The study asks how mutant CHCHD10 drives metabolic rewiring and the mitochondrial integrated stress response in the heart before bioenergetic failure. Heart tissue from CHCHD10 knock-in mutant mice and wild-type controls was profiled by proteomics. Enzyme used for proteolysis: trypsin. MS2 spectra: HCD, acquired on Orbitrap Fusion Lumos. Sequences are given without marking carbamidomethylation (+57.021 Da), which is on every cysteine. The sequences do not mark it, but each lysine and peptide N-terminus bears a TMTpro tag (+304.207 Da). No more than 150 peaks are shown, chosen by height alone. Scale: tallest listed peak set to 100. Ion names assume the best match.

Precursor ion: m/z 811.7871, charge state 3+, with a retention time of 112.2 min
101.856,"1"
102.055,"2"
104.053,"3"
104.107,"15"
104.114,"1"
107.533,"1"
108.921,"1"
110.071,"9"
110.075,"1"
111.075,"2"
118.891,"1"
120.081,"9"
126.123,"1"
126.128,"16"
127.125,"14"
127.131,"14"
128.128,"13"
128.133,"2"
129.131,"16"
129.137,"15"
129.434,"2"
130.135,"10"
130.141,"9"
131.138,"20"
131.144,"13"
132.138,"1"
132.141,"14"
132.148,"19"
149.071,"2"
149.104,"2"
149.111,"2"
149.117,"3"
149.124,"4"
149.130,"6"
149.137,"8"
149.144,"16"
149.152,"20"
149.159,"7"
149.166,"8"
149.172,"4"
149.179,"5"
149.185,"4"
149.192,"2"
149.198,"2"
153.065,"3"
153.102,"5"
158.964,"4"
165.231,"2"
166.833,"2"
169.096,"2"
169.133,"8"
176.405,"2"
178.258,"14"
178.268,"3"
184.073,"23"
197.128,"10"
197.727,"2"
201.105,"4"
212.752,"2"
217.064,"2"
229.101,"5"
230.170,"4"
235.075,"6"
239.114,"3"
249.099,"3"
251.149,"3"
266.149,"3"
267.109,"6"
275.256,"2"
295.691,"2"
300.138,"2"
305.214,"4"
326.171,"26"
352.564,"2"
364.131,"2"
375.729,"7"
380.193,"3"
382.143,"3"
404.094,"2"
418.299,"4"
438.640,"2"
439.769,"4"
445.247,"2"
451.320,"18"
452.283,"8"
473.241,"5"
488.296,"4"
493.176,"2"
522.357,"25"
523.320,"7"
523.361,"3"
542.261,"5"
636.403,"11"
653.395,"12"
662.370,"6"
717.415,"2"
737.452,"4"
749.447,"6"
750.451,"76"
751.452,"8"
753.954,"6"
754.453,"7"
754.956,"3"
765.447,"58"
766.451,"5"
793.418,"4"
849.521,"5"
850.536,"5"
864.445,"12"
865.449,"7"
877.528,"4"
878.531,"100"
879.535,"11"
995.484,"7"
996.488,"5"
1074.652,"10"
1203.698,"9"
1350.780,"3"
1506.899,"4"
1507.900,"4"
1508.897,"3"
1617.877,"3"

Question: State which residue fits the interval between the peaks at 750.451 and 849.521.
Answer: The distance between the peaks is 99.070, which fits the residue mass of valine (V), 99.068.

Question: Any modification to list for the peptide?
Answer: Yes, this peptide carries oxidation on M11.

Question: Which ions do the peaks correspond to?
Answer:
451.320 y1 +K
522.357 y2 +A
653.395 y3 +M
750.451 y4 +P
375.729 y4^2
849.521 y5 +V
452.283 b1 +F
523.320 b2 +A
636.403 b3 +L
765.447 b4 +E
878.531 b5 +I
1074.652 b7 +PV
1203.698 b8 +E
737.452 a4
850.536 a5
169.133 internal PV-CO
197.128 internal PV
201.105 internal PM-CO
217.064 internal SM[+15.9949]-H2O
229.101 internal PM
235.075 internal SM[+15.9949]
300.138 internal PMA
326.171 internal PVE
364.131 internal FSM[+15.9949]-H2O
382.143 internal FSM[+15.9949]
473.241 internal PVEF
102.055 imm(E)
104.053 imm(M)
120.081 imm(F)
305.214 tag ion
126.123 reporter
126.128 reporter
127.125 reporter
127.131 reporter
128.128 reporter
128.133 reporter
129.131 reporter
129.137 reporter
130.135 reporter
130.141 reporter
131.138 reporter
131.144 reporter
132.138 reporter
132.141 reporter
132.148 reporter
523.361 y2 13C
751.452 y4 13C
766.451 b4 13C
879.535 b5 13C

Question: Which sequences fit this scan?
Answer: {"FALEIPVEFSM[+15.9949]VPMAK": "99%"}
Probable co-eluting peptide: IEDMAMLTFLHEPAVLYNLKER/4 at m/z 811.20, with b3 662.370, b5 864.445, b6 995.484, y10 1506.899